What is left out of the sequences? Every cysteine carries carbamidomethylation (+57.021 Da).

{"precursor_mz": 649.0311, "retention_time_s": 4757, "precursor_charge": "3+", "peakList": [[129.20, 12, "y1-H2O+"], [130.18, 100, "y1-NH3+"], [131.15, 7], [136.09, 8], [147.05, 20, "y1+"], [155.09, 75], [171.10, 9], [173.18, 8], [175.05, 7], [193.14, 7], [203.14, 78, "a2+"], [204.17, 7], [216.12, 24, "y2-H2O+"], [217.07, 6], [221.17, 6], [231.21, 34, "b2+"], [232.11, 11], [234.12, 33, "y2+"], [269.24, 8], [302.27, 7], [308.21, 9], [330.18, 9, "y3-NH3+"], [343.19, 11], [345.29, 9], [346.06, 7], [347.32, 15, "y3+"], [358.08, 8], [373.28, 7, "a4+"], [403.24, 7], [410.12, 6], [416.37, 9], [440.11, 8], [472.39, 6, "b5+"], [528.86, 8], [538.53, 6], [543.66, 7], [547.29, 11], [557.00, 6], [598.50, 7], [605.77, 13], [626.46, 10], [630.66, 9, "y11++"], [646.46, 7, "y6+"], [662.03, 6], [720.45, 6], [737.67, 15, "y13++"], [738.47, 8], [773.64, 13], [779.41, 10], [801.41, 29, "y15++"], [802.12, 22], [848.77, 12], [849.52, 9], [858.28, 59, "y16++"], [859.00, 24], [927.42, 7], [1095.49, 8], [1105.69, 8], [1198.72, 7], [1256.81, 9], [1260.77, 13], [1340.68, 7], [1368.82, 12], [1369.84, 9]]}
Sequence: VMLGATITQLRDEGLLSK (confidence 0.90)
Molecular formula: C84H149N23O27S | Theoretical neutral mass: 1944.0714 Da | Error: +0.0 ppm | Intensity explained: 48% | Cleavages seen: 8 of 17 | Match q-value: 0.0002 | Measured neutral mass: 1944.071 Da | Order not shown by the fragments: V1-M2, G4-A5, T6-I7, T8-D12, E13-L15

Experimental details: The specimen is from Mycolicibacterium smegmatis. Sample details: material: whole cells; medium: Middlebrook 7H9; time: mid-exponential phase (OD600 0.8); genotype: wild type. The digest was prepared with trypsin. The instrument in this experiment was Orbitrap Fusion. Fragment tolerance: 0.5 m/z.